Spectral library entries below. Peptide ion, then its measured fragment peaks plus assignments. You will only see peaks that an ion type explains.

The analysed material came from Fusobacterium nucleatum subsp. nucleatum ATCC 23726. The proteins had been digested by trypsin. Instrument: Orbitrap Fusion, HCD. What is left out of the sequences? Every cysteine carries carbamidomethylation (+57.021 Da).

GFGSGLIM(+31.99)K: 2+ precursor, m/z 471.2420
120.081;67 imm F
129.102;12 y1-H2O
130.086;5 y1-NH3
145.061;2 internal-GS
147.113;11 y1
177.103;100 a2
184.072;2 internal-GSG-H2O
202.082;2 internal-GSG
205.098;18 b2
249.127;4 internal-IM(+31.99)-CO
258.145;4 internal-SGL
262.120;4 b3
277.122;7 internal-IM(+31.99)
292.133;5 y2-H2O
310.144;44 y2
315.167;11 internal-GSGL
360.191;3 y7-H2O++
423.228;19 y3
462.238;3 prec-H2O++
501.248;3 b6-H2O
536.309;4 y4
593.332;10 y5
680.367;7 y6
719.374;5 y7-H2O
737.385;34 y7
P(correct): 0.90

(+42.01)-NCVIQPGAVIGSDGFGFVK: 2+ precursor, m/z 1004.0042
246.182;7 y2
260.106;6 internal-CV
262.119;5 internal-GFG
299.082;25 b2-H2O
300.069;12 b2-NH3
317.093;73 b2
388.166;18 a3
398.150;13 b3-H2O
416.162;67 b3
450.274;11 y4
529.243;22 b4
654.362;38 y6
730.878;10 y15-H2O++
769.388;10 y7
856.422;12 y8
913.442;42 y9
1026.523;21 y10
1125.594;16 y11
1253.654;11 y13
1332.708;12 y14-H2O
1333.694;7 y14-NH3
1350.701;100 y14
1461.718;24 y15-NH3
P(correct): 0.85

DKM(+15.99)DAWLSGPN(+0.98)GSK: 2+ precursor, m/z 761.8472
129.102;71 y1-H2O
147.112;18 y1
159.091;8 imm W
226.118;49 b2-H2O
234.144;15 y2
244.129;38 b2
263.070;10 internal-M(+15.99)D
291.166;63 y3
327.165;14 b3-CH4SO
334.108;17 internal-M(+15.99)DA
357.142;10 internal-SGPN(+0.98)
391.168;12 b3
406.194;31 y4
442.197;12 b4-CH4SO
485.235;20 y5-H2O
503.247;53 y5
506.199;12 b4
513.233;15 b5-CH4SO
542.256;12 y6-H2O
560.267;66 y6
577.231;13 b5
629.287;16 y7-H2O
647.301;100 y7
848.402;8 a7
876.395;8 b7
928.444;9 y9-H2O
946.463;50 y9
1017.500;24 y10
1132.530;32 y11
1215.563;27 y12-CH4SO
P(correct): 0.99